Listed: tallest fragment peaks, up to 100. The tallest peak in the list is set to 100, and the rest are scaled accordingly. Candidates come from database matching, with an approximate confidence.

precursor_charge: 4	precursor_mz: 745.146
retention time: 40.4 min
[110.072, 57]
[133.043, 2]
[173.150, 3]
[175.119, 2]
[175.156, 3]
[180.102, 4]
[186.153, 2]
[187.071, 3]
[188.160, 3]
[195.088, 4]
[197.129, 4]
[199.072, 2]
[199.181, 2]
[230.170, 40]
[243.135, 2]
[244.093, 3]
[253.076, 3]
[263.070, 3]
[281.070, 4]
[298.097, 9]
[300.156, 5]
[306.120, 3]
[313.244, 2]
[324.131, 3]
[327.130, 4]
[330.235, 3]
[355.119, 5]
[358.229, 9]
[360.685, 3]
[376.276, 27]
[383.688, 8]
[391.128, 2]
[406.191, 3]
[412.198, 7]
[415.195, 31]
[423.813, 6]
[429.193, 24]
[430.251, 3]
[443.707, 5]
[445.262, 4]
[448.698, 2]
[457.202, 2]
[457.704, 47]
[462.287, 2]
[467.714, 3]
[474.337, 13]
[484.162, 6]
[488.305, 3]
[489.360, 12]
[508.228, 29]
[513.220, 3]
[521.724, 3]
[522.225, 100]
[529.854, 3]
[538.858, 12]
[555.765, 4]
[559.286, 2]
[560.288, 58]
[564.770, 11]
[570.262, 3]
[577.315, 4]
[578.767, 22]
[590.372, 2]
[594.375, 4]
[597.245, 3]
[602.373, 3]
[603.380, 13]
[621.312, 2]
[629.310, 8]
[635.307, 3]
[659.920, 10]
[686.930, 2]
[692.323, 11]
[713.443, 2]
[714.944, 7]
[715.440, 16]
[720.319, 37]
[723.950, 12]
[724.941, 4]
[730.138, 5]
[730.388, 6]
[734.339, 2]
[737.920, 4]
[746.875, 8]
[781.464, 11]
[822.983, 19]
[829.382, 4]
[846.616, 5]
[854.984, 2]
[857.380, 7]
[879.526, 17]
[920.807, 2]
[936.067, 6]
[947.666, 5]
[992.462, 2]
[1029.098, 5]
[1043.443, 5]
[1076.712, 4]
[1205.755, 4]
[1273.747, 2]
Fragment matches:
376.276,y1 +K[TMT6plex]
489.360,y2 +L
846.616,y3 +K[TMT6plex]
423.813,y3 2+
947.666,y4 +T
474.337,y4 2+
1076.712,y5 +E
538.858,y5 2+
1205.755,y6 +E
603.380,y6 2+
659.920,y7 2+ +L
723.950,y8 2+ +Q
781.464,y9 2+ +D
854.984,y10 2+ +M[Oxidation]
358.229,b1 +[TMT6plex]-Q
445.262,b2 +S
560.288,b3 +D
720.319,b4 +C[Carbamidomethyl]
857.380,b5 +H
429.193,b5 2+
457.704,b6 2+ +G
1043.443,b7 +E
522.225,b7 2+
578.767,b8 2+ +I
635.307,b9 2+ +I
529.854,y5-H2O 2+
594.375,y6-H2O 2+
714.944,y8-H2O 2+
715.440,y8-NH3 2+
822.983,y10-CH4SO 2+
448.698,b6-H2O 2+
513.220,b7-H2O 2+
330.235,a1
692.323,a4
829.382,a5
187.071,int(GE)
195.088,int(HG)
243.135,int(EI)
244.093,int(DQ)
263.070,int(M[Oxidation]D)
298.097,int(C[Carbamidomethyl]H)
300.156,int(GEI)
306.120,int(HGE-H2O)
324.131,int(HGE)
355.119,int(C[Carbamidomethyl]HG)
391.128,int(M[Oxidation]DQ)
484.162,int(C[Carbamidomethyl]HGE)
110.072,H immonium
133.043,C(cam) immonium
230.170,tag ion
Best candidate: [TMT6plex]-QSDC[Carbamidomethyl]HGEIIM[Oxidation]DQLEETK[TMT6plex]LK[TMT6plex]
Probability correct: 0.99
Formula: C118[13C]12H216N29[15N]3O42S2
Calculated monoisotopic mass: 2976.5505 Da
Matched intensity: 73%
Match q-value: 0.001
Protein: CD59A glycoprotein (Cd59a, O55186)
Residues: 66-84
Measured neutral mass: 2976.555 Da
Order taken from the database: none

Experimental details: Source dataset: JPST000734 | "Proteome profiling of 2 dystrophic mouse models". The sample under study is from Mus musculus. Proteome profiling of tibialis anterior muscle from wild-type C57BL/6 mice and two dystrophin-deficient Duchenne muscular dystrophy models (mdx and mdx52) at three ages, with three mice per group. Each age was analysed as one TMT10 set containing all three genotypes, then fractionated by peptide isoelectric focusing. Sample conditions: strain: C57BL/6 background; material: tibialis anterior muscle; health: mixed: healthy and Duchenne muscular dystrophy models; time: 16 weeks of age; multiplexed genotypes: wild type, mdx, mdx52 (3 mice each); fraction: IEF fraction 49. The protease used was trypsin. Instrument = Q Exactive; fragmentation = HCD.